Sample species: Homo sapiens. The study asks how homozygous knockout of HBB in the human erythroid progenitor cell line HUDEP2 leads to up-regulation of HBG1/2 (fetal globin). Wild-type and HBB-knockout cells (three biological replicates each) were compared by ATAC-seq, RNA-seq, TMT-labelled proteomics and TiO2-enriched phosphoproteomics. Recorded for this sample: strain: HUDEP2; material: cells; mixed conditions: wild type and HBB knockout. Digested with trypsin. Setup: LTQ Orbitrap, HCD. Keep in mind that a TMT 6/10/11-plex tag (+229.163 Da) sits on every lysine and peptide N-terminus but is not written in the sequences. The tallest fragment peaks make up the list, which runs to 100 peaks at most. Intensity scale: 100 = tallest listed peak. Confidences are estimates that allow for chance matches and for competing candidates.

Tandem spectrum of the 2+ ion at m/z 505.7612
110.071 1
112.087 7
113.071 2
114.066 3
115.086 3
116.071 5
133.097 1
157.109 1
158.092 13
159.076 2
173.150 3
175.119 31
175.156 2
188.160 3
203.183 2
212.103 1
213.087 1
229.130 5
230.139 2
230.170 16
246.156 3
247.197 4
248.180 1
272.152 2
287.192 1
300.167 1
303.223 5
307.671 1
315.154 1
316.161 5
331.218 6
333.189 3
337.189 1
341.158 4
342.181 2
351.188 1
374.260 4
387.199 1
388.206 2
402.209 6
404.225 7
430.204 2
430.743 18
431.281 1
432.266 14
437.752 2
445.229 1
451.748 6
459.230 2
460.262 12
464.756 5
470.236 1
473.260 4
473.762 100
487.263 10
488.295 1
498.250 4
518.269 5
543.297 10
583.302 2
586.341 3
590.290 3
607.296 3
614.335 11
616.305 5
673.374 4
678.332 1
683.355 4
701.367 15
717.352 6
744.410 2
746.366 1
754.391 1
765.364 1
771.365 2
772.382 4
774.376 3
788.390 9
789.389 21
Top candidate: TEM[Oxidation]ASAR (99%)
Mods: oxidation on M3 | Theoretical neutral mass: 1009.5065 Da | Mass error: +1.3 ppm | Explained intensity: 61% | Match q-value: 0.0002 | Organism: Homo sapiens | Measured neutral mass: 1009.508 Da | Stretches of unproven order: none
Peak annotations: 473.762 is precursor-CH4SO++; 175.119 is y1; 230.170 is cleaved tag; 701.367 is b5-CH4SO; 432.266 is a2; 158.092 is y1-NH3; 460.262 is b2; 614.335 is b4-CH4SO; 543.297 is b3-CH4SO; 487.263 is y5-CH4SO; 404.225 is y4; 112.087 is imm. R-NH3; 331.218 is b1; 229.130 is y2-NH3; 316.161 is y3-NH3; 616.305 is y6-CH4SO; 303.223 is a1; 246.156 is y2; 607.296 is b3; 333.189 is y3; 765.364 is b5; 678.332 is b4; 387.199 is y4-NH3; 157.109 is y1-H2O